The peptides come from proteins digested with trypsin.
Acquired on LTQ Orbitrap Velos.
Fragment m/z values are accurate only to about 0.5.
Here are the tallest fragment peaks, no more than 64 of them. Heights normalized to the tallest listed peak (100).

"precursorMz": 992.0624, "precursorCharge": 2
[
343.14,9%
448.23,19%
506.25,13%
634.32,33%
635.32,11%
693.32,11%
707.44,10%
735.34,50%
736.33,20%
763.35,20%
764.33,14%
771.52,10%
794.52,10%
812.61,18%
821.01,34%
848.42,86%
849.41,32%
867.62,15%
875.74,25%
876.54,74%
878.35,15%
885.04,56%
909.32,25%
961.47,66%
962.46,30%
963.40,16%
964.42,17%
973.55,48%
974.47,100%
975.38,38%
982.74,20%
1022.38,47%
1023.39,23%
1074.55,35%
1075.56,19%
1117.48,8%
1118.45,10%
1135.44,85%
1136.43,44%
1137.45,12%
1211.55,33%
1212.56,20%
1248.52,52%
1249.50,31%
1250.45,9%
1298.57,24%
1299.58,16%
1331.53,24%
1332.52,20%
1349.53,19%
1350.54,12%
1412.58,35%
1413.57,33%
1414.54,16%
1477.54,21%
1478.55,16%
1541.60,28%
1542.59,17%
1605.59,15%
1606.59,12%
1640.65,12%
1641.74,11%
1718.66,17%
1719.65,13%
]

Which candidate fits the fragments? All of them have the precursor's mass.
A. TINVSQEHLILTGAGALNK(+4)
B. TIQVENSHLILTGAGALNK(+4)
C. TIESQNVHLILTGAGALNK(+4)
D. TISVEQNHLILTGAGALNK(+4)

B.

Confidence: near certain, 99%
Fragment ions: 343.14 [b3], 506.25 [y5], 634.32 [y7], 635.32 [y7 M+1], 735.34 [y8], 736.33 [y8 M+1], 771.52 [y15++], 821.01 [y16++], 848.42 [y9], 849.41 [y9 M+1], 885.04 [y17++], 909.32 [b8], 961.47 [y10], 962.46 [y10 M+1], 982.74 [precursor-H2O++], 1022.38 [b9], 1023.39 [b9 M+1], 1074.55 [y11], 1075.56 [y11 M+1], 1117.48 [b10-H2O], 1118.45 [b10-NH3], 1135.44 [b10], 1136.43 [b10 M+1], 1211.55 [y12], 1212.56 [y12 M+1], 1248.52 [b11], 1249.50 [b11 M+1], 1298.57 [y13], 1299.58 [y13 M+1], 1331.53 [b12-H2O], 1332.52 [b12-H2O M+1], 1349.53 [b12], 1350.54 [b12 M+1], 1412.58 [y14], 1413.57 [y14 M+1], 1477.54 [b14], 1478.55 [b14 M+1], 1541.60 [y15], 1542.59 [y15 M+1], 1605.59 [b16], 1606.59 [b16 M+1], 1640.65 [y16], 1641.74 [y16 M+1]